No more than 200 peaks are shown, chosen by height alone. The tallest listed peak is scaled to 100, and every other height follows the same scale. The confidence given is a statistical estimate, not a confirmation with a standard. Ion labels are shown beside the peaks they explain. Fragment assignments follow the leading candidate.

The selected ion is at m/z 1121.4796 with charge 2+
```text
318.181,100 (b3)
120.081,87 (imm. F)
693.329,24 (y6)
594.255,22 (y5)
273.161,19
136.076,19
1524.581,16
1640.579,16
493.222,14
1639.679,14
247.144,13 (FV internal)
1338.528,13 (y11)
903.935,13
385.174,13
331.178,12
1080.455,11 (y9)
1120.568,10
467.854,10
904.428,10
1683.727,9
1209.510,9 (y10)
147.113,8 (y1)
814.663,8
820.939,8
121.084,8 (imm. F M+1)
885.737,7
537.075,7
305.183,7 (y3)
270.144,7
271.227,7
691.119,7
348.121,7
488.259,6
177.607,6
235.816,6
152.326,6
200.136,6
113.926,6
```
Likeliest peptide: GLFVWDGEEEEEEVC(cam)EGTK
Est. probability: 99%
Other contenders: none
Mods: carbamidomethylation on C15
Elemental formula: C96H140N22O38S
Monoisotopic mass: 2240.9420 Da
Share of listed intensity explained: 53%
Cleavages seen: 8 of 18
Residues whose order the peaks leave open: G1-F3, V4-E8, C15-E16, G17-T18

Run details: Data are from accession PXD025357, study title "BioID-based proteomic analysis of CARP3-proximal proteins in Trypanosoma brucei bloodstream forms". The sample comes from Trypanosoma brucei. Conditions of this sample: material: cells; time: bloodstream form. Digested with trypsin. The instrument used was Q Exactive. Fragment m/z values are singly charged equivalents where a charge could be assigned, and as recorded otherwise.